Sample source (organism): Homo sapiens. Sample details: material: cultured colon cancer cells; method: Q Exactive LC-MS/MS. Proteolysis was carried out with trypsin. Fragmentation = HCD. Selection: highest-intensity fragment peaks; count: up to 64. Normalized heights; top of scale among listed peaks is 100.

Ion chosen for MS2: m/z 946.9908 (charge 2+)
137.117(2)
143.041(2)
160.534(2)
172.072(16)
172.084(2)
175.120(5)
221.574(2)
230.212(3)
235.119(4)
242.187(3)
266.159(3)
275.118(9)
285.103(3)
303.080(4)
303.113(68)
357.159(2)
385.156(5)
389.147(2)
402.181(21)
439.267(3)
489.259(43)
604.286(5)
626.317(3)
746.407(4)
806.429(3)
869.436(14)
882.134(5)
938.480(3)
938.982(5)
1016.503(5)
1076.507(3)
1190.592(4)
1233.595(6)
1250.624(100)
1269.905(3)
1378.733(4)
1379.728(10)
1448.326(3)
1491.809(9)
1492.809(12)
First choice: NGMVLKPHFHKDWQR - 99%
PTMs: none
Molecular formula: C86H129N27O20S
Mass error: +2.2 ppm
Intensity explained: 85%
Cleavages seen: 10 of 14
Protein match: Large ribosomal subunit protein eL13 (RPL13, P26373)
Position in protein: 6-20
Observed mass: 1891.967 Da
Order not shown by the fragments: N1-G2, P7-H8, H10-K11, W13-Q14
Assignments: 172.072: b2; 175.120: y1; 235.119: internal-PH; 242.187: internal-LK; 275.118: a3; 285.103: b3-H2O; 303.113: b3; 385.156: b4-NH3; 402.181: b4; 489.259: y3; 604.286: y4; 746.407: y11(2+); 869.436: y6; 938.480: parent-NH3(2+); 938.982: parent-NH3(2+) isotope; 1016.503: y7; 1233.595: y9-NH3; 1250.624: y9; 1378.733: y10; 1491.809: y11; 1492.809: y11 isotope